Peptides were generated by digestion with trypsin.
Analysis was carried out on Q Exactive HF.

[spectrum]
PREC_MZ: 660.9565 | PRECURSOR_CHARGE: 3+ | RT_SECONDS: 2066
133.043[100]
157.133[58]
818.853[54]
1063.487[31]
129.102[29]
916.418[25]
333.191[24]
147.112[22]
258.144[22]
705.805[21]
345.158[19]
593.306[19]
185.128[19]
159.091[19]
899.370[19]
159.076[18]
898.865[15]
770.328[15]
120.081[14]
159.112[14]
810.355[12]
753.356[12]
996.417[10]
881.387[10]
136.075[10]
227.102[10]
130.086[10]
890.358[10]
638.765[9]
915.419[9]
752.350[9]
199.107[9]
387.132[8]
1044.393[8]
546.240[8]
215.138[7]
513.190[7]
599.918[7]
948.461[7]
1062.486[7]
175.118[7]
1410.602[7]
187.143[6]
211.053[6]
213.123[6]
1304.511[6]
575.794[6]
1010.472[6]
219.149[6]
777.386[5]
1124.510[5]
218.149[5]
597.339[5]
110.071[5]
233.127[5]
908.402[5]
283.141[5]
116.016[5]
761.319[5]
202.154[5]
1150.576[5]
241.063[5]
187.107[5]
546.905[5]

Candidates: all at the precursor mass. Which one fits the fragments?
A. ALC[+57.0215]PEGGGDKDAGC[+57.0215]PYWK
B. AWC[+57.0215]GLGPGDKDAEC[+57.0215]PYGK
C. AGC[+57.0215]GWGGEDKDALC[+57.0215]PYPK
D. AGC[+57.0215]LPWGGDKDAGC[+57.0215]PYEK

(A)
Count the b and y ions that match: 14 for A, 1 for B, 2 for C and 1 for D.

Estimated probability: 99%
Ion assignments: y1 +K (147.112), y2 +W (333.191), y4 +PY (593.306), y6 +GC[+57.0215] (810.355), y7 +A (881.387), y8 +D (996.417), y9 +K (1124.510), y13 (1410.602), y13++ (705.805), y14++ +E (770.328), y15++ +P (818.853), y15+++ (546.240), y16++ +C[+57.0215] (898.865), b2 +AL (185.128), b3 +C[+57.0215] (345.158), y1-H2O (129.102), y1-NH3 (130.086), y14-H2O++ (761.319), y16-NH3++ (890.358), a2 (157.133), PE-CO internal (199.107), PE internal (227.102), C[+57.0215]PE internal (387.132), PEGGGD internal (513.190), immonium C(cam) (133.043), immonium Y (136.075), immonium W (159.091), y16++ isotope (899.370)